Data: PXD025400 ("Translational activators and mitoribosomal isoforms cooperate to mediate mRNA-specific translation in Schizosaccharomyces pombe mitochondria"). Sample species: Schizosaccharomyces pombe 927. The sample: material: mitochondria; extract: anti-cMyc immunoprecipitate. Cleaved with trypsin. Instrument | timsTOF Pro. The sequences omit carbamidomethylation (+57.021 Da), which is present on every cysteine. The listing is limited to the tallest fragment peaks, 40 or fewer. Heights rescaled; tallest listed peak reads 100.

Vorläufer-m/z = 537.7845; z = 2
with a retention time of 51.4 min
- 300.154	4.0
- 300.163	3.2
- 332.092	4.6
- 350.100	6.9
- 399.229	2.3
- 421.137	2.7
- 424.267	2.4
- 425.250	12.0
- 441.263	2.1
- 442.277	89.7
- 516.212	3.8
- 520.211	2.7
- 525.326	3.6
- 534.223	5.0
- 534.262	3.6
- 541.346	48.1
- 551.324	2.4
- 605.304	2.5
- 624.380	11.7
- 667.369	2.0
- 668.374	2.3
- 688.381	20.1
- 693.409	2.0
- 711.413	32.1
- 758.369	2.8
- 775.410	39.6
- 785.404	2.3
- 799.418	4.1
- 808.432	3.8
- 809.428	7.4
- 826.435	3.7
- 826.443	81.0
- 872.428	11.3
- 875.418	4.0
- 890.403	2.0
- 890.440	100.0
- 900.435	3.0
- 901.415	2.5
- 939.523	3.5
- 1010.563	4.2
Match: AIDSM[Oxidation]VPIGR
Confidence: 99%
Modified residues: oxidation on M5
Precursor mass error: +0.5 ppm
Intensity explained: 87%
Backbone bonds with an ion: 5 of 9
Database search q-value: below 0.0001
Organism: Schizosaccharomyces pombe
Fragment matches:
| m/z | ion |
|---|---|
| 300.154 | b3 |
| 332.092 | int. DSM[Oxidation]-H2O |
| 350.100 | int. DSM[Oxidation] |
| 424.267 | y4-H2O |
| 425.250 | y4-NH3 |
| 442.277 | y4 |
| 516.212 | b5-H2O |
| 534.223 | b5 |
| 541.346 | y5 |
| 624.380 | y6-CH4SO |
| 688.381 | y6 |
| 711.413 | y7-CH4SO |
| 775.410 | y7 |
| 826.443 | y8-CH4SO |
| 872.428 | y8-H2O |
| 890.440 | y8 |
| 939.523 | y9-CH4SO |